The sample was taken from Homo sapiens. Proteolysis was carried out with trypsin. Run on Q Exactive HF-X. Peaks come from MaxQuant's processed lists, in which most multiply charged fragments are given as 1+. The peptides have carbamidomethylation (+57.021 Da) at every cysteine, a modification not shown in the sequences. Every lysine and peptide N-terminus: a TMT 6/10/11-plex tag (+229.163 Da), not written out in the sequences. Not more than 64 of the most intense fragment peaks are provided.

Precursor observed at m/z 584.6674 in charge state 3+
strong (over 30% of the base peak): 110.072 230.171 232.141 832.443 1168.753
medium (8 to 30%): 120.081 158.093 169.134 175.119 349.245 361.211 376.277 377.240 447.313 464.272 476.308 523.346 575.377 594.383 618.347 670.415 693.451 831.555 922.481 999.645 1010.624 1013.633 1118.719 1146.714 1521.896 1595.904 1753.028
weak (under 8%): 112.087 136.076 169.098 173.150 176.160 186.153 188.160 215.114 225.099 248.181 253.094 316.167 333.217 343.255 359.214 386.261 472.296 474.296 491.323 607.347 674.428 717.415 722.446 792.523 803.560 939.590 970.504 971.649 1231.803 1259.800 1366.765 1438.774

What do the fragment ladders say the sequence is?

The precursor m/z of 584.6674 at charge 3+ translates to a neutral mass of 1750.980 Da.

y ladder (C-terminus first), start = water + proton (19.018):
y1 376.277: +357.259 = K(+229.16)
y2 523.346: +147.069 = F
y3 670.415: +147.069 = F
Last y -> MH+ (whole peptide): 1081.57 = a gap (residues unknown)

b series, read from the N-terminus, starting from a proton (1.007):
b1 377.240: +376.233 = F with the terminal +229.16
b2 464.272: +87.032 = S
b4 618.347: +154.075 = tentatively G + P, order unknown
b5 717.415: +99.068 = V
b6 832.443: +115.028 = D

The complement of y 670.415 lies 250.14 from b 832.443: tentatively H + L/I, order unknown

Sequence with mass gaps: FS<gap 154.075>VD<gap 250.14>FFK.

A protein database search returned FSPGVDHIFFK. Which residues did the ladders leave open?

PG weighs 154.074, for the gap of 154.075.
HI weighs 250.143, for the gap of 250.14.
Its calculated mass is 1750.981 Da, and the precursor gives 1750.980.

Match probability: 0.99
Peak labels:
- 230.171: whole tag
- 110.072: H immonium
- 832.443: b6
- 377.240: b1
- 376.277: y1
- 670.415: y3
- 120.081: F immonium
- 523.346: y2
- 464.272: b2
- 349.245: a1
- 618.347: b4
- 717.415: b5